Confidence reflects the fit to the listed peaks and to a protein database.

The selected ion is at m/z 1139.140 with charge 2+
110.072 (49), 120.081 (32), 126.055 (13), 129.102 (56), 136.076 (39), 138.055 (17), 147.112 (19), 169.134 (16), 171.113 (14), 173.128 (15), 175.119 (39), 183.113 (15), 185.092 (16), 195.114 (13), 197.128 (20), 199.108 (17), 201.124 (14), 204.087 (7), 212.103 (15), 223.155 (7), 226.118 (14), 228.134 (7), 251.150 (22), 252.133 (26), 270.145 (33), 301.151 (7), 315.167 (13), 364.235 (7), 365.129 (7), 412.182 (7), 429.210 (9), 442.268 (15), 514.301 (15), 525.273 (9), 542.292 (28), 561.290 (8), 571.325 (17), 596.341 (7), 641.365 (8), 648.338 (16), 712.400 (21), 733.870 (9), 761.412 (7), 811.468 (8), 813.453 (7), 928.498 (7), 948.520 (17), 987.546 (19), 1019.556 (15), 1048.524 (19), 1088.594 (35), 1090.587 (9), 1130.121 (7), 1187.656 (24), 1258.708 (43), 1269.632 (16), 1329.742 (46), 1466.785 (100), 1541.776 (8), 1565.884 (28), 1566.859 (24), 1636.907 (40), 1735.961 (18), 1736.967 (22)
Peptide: AGVSNIVAVHAAVTGLSVEEVVR
Certainty: high
Modified residues: none; Explained intensity: 56%; Backbone bonds with an ion: 13 of 22; From protein: Tryptophan--tRNA ligase, mitochondrial (WARS2, Q9UGM6); Residues: 270-292; Organism: Homo sapiens; Measured neutral mass: 2276.265 Da; Order not shown by the fragments: A1-V3, G15-V22
Fragment assignments:
110.072 49 H immonium
120.081 32 none
126.055 13 none
129.102 56 none
136.076 39 none
138.055 17 none
147.112 19 none
169.134 16 none
171.113 14 int. VA
173.128 15 int. VT-CO
175.119 39 y1
183.113 15 int. VT-H2O
185.092 16 none
195.114 13 none
197.128 20 none
199.108 17 none
201.124 14 int. VT
204.087 7 none
212.103 15 none
223.155 7 none
226.118 14 none
228.134 7 b3
251.150 22 none
252.133 26 none
270.145 33 none
301.151 7 int. VSN
315.167 13 b4
364.235 7 none
365.129 7 none
412.182 7 b5-NH3
429.210 9 b5
442.268 15 none
514.301 15 a6
525.273 9 b6-NH3
542.292 28 b6
561.290 8 none
571.325 17 none
596.341 7 none
641.365 8 b7
648.338 16 none
712.400 21 b8
733.870 9 none
761.412 7 none
811.468 8 b9
813.453 7 none
928.498 7 none
948.520 17 b10
987.546 19 y9
1019.556 15 b11
1048.524 19 none
1088.594 35 y10
1090.587 9 b12
1130.121 7 precursor-H2O++
1187.656 24 y11
1258.708 43 y12
1269.632 16 none
1329.742 46 y13
1466.785 100 y14
1541.776 8 none
1565.884 28 y15
1566.859 24 none
1636.907 40 y16
1735.961 18 y17
1736.967 22 y17 13C

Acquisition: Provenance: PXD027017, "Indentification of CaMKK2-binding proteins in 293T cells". Species of origin: Homo sapiens. Sample details: strain: HEK293T; material: cells; genotype: Flag empty vector; treatment: pull-down control (Flag empty vector); extract: anti-Flag immunoprecipitate. Proteins were proteolysed with trypsin. Instrument: Q Exactive, HCD.